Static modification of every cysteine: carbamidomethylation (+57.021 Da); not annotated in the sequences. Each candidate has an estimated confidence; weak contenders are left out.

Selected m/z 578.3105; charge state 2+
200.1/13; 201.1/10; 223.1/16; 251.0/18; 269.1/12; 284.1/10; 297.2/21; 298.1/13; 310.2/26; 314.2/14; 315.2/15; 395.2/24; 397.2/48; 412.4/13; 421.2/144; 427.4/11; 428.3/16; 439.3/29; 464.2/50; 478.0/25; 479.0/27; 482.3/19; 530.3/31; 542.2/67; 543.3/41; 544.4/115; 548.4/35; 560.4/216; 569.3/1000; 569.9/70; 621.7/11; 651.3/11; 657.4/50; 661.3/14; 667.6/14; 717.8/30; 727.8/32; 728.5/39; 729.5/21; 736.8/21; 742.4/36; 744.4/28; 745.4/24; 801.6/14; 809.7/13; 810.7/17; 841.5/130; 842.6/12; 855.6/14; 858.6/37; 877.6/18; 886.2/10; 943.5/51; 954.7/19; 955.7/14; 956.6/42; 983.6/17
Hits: {"QADPSLFIEK(+8)": 0.99}
Modified residues: a heavy SILAC label on K10; Intensity explained: 58%; Backbone bonds with an ion: 6 of 9; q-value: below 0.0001; Source protein: ATP-dependent helicase/nuclease subunit A (addA, A6QFH8); Neutral mass: 1154.606 Da
Fragment annotation: 569.3 = precursor-18^2+, 421.2 = y7^2+, 841.5 = y7, 544.4 = y4, 657.4 = y5, 397.2 = y3, 956.6 = y8, 742.4 = b7-17, 744.4 = y6, 479.0 = y8^2+, 395.2 = b4-17, 297.2 = b3-18, 842.6 = y7 isotope

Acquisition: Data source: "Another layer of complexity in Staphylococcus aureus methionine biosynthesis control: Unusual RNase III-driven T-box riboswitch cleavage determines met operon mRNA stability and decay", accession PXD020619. Sample species: Staphylococcus aureus subsp. aureus str. Newman. Recorded for this sample: strain: Newman; material: cells; medium: chemically defined medium without methionine; treatment: methionine addition after methionine deprivation; dose: 10 mM methionine. Proteins were proteolysed with trypsin. Fragment m/z values are accurate only to about 0.5.